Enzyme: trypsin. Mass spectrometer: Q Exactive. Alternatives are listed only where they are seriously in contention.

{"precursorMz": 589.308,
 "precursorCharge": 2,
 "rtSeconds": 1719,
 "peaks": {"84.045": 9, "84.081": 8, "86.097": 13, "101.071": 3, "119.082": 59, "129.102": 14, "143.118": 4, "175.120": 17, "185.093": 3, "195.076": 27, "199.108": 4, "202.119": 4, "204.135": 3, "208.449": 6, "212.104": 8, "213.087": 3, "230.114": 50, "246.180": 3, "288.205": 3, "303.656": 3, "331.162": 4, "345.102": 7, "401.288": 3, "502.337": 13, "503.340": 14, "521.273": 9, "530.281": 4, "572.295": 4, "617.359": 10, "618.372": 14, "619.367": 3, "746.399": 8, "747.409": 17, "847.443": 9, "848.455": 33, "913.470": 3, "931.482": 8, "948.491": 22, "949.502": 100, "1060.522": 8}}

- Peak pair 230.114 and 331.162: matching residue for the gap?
  The gap equals 101.048 and corresponds to threonine (T), which has a residue mass of 101.048.

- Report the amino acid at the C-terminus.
  Arginine (R)

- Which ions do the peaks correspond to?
  y1 +R at 175.120 | y2 +L at 288.205 | y3 +L at 401.288 | y4 +T at 502.337 | y5 +D at 617.359 | y6 +E at 746.399 | y7 +T at 847.443 | y8 +T at 948.491 | b2 +TQ at 230.114 | b3 +T at 331.162 | y8-NH3 at 931.482 | b2-H2O at 212.104 | b2-NH3 at 213.087 | a2 at 202.119 | imm. E-H2O at 84.045 | imm. L/I at 86.097 | imm. Q at 101.071

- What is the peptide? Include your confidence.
  TQTTEDTLLR (confidence 99%)

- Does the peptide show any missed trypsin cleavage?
  The peptide contains none.

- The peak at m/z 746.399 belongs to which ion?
  Identity of m/z 746.399: y6 - the last 6 residues (EDTLLR), charge 1+.

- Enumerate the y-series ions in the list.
  y1, y2, y3, y4, y5, y6, y7 and y8.